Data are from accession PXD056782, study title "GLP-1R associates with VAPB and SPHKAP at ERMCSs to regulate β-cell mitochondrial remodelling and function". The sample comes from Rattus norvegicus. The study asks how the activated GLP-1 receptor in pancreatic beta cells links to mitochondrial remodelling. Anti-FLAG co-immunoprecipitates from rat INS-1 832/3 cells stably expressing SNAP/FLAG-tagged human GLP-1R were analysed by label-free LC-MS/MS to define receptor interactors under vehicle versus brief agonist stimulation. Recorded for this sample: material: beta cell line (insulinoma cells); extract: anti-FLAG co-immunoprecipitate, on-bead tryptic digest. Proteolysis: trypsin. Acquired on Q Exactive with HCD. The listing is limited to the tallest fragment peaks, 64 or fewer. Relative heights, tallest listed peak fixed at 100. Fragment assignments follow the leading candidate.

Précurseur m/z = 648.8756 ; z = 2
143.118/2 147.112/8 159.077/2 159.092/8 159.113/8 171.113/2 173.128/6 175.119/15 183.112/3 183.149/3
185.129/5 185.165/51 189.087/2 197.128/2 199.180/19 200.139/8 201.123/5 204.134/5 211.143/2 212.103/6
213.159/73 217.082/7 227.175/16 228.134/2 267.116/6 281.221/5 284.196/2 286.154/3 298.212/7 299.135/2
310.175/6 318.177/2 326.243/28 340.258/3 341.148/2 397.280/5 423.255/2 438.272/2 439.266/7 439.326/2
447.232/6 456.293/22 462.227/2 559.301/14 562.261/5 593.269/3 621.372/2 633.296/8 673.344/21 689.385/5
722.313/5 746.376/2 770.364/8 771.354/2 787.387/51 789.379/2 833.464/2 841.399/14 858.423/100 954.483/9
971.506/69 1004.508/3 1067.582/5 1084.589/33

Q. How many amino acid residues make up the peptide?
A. 12 amino acid residues.

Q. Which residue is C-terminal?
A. Residue: arginine (R).

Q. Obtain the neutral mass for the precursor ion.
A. 1295.737 Da, where the mass equals 2 times (m/z − 1.00728).

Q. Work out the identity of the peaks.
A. 175.12 y1 | 456.29 y4 | 559.30 y5 | 673.34 y6 | 787.39 y7 | 858.42 y8 | 971.51 y9 | 1084.59 y10 | 213.16 b2 | 326.24 b3 | 439.33 b4 | 439.27 y4-NH3 | 770.36 y7-NH3 | 841.40 y8-NH3 | 954.48 y9-NH3 | 185.17 a2 | 185.13 internal-LA | 199.18 internal-IL-CO | 227.18 internal-IL | 298.21 internal-ILA | 397.28 internal-VILA

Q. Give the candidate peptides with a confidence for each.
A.
* LVILANNCPALR - 99%